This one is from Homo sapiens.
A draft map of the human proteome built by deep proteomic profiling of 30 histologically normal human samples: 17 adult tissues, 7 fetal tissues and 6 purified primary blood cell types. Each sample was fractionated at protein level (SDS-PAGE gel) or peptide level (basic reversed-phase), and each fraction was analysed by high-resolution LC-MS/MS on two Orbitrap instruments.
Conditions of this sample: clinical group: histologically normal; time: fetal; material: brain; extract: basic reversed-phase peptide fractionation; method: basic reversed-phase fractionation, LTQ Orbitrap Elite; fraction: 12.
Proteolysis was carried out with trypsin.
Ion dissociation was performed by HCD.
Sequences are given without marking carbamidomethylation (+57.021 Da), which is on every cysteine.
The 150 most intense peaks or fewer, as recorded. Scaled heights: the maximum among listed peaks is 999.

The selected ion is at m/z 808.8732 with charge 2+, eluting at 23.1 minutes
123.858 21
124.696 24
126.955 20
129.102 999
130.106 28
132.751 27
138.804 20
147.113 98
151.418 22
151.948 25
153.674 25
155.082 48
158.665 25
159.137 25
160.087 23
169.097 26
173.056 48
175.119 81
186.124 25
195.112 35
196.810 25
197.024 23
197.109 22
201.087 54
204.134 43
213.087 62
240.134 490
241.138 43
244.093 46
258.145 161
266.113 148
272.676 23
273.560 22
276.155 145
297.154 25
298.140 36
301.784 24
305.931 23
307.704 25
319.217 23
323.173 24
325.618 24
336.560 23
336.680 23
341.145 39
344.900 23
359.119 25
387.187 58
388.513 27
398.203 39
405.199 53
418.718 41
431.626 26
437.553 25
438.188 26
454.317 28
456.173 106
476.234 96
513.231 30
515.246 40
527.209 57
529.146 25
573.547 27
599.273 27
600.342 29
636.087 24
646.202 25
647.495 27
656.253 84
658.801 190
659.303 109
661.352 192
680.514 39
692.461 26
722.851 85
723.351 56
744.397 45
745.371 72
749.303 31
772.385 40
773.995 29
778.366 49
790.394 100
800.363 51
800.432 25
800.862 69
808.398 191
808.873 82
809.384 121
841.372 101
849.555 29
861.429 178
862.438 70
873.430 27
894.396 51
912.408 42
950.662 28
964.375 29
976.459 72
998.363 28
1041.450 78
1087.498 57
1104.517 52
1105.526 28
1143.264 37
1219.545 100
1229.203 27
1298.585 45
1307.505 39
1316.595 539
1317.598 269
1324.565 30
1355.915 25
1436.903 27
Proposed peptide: [Carbamyl]-EKPDQDAEGKAEEK
Reliability: almost certain, 99%
Formula: C65H105N19O29
Monoisotopic mass: 1615.7326 Da
Matched intensity: 57%
Cleavages seen: 12 of 13
Protein match: Brain acid soluble protein 1 (BASP1, P80723)
Location: 56-69
Identified fragments: y1 = 147.113 | y2 = 276.155 | y3 = 405.199 | y4 = 476.234 | y6 = 661.352 | y7 = 790.394 | y8 = 861.429 | y9 = 976.459 | y10 = 1104.517 | y11 = 1219.545 | y12 = 1316.595 | y12(2+) = 658.801 | y13(2+) = 722.851 | b1 = 173.056 | b3 = 398.203 | b4 = 513.231 | y1-H2O = 129.102 | y2-H2O = 258.145 | y3-H2O = 387.187 | y7-H2O = 772.385 | y10-NH3 = 1087.498 | y12-H2O = 1298.585 | b12-NH3 = 1324.565 | prec-NH3(2+) = 800.363 | prec(2+) = 808.873 | int PDQ = 341.145 | int DQD = 359.119 | int PDQD = 456.173 | int PDQDA = 527.209 | int PDQDAE = 656.253 | y1-H2O 13C = 130.106 | y12(2+) 13C = 659.303 | y13(2+) 13C = 723.351 | prec-NH3(2+) 13C = 800.862 | y8 13C = 862.438 | y10 13C = 1105.526 | y12 13C = 1317.598